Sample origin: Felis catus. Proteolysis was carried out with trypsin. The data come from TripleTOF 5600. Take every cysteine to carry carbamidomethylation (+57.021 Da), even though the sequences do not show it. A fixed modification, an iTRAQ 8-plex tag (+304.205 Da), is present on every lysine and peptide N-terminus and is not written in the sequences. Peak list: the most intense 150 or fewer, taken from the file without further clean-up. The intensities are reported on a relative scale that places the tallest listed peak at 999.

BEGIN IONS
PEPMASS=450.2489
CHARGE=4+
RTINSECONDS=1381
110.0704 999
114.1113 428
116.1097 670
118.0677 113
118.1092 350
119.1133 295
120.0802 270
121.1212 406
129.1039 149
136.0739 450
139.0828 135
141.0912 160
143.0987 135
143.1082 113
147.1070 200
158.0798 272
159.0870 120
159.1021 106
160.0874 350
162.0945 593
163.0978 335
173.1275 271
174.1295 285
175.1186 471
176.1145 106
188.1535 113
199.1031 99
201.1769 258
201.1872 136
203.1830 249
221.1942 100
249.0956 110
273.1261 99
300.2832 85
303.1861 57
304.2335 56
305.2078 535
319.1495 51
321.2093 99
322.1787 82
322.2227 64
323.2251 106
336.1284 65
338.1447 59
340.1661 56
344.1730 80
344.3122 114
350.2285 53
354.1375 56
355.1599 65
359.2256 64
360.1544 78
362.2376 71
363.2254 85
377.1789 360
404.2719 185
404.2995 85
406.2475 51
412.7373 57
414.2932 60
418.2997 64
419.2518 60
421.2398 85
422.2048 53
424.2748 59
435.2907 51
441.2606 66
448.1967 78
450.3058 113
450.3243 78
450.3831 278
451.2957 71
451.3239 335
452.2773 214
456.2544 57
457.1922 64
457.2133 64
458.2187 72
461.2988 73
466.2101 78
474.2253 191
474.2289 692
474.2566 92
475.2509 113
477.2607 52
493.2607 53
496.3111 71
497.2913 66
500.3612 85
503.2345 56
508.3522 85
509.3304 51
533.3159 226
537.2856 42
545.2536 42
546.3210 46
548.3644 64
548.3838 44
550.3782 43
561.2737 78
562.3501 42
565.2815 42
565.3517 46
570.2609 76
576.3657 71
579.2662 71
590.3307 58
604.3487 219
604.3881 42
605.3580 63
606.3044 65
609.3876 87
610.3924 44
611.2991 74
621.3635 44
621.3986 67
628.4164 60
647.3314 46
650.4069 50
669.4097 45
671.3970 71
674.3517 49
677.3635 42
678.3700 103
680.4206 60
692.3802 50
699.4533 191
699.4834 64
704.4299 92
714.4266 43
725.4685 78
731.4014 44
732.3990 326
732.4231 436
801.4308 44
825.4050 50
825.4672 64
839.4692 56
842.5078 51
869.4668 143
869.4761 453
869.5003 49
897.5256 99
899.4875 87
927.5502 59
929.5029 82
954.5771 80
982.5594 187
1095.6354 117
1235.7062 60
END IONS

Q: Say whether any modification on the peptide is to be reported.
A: None to report.

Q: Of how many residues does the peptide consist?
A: It contains 14 residues.

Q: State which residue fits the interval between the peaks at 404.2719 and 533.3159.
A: Spacing 129.0440 -> glutamate (E), residue mass 129.0426.

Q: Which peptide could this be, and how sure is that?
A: VEAQHILASAPSDR
Match probability: 0.99

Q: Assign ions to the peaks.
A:
- 110.0704: immonium H
- 474.2289: y4
- 116.1097: reporter
- 175.1186: y1
- 869.4761: b5
- 732.4231: b4
- 114.1113: reporter
- 121.1212: reporter
- 377.1789: y3
- 118.1092: reporter
- 119.1133: reporter
- 533.3159: b2
- 604.3487: b3
- 982.5594: b6
- 404.2719: b1
- 1095.6354: b7
- 899.4875: precursor^2
- 929.5029: y9
- 360.1544: y3-17
- 576.3657: a3
- 1235.7062: b9-18
- 456.2544: y9-18^2

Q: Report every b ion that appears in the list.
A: b1, b2, b3, b4, b5, b6 and b7.

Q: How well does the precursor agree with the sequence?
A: Computed m/z 450.2495, giving -1.3 ppm error.